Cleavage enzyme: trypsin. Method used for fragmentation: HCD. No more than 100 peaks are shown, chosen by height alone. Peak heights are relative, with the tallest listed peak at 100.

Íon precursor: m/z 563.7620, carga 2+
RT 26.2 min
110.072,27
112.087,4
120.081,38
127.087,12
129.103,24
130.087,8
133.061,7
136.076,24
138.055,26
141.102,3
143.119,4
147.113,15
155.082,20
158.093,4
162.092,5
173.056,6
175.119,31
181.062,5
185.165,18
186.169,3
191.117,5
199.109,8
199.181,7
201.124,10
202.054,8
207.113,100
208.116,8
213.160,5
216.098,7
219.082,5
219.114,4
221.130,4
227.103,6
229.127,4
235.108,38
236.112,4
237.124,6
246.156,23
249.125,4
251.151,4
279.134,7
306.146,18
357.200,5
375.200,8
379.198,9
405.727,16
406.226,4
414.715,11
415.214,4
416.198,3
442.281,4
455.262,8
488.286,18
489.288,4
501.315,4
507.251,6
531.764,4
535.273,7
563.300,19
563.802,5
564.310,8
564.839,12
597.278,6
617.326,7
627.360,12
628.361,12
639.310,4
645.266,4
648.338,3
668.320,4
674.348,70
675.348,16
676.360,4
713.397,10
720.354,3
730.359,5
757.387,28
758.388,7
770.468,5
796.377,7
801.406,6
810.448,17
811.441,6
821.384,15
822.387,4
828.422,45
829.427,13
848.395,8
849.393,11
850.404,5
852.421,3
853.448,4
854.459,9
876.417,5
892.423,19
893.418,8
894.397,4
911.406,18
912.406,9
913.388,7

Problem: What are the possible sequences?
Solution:
* SFAM(ox)GELEAR, secure, 99%

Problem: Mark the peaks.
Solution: a2 at 207.113 | y6 at 674.348 | y8-CH4SO at 828.422 | b2 at 235.108 | imm F at 120.081 | y1 at 175.119 | y7-CH4SO at 757.387 | y2 at 246.156 | y8 at 892.423 | b3 at 306.146 | y4 at 488.286 | y6 isotope at 675.348 | y7 at 821.384 | y8-CH4SO isotope at 829.427 | a2 isotope at 208.116 | y3 at 375.200 | y7-CH4SO isotope at 758.388 | y5 at 617.326 | precursor-CH4SO++ at 531.764 | y1-NH3 at 158.093 | imm R-NH3 at 112.087 | y4 isotope at 489.288 | y2-NH3 at 229.127 | y7 isotope at 822.387 | b2 isotope at 236.112

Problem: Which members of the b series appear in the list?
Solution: b2 and b3.

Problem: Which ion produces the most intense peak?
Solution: m/z 207.113, ion a2, the first 2 residues (SF), charge 1+, minus CO.

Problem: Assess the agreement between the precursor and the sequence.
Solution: Using the theoretical m/z of 563.7635, one obtains an error of -2.7 ppm.

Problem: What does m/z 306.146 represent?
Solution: mz=306.146; ion=b3; description=the first 3 residues (SFA), charge 1+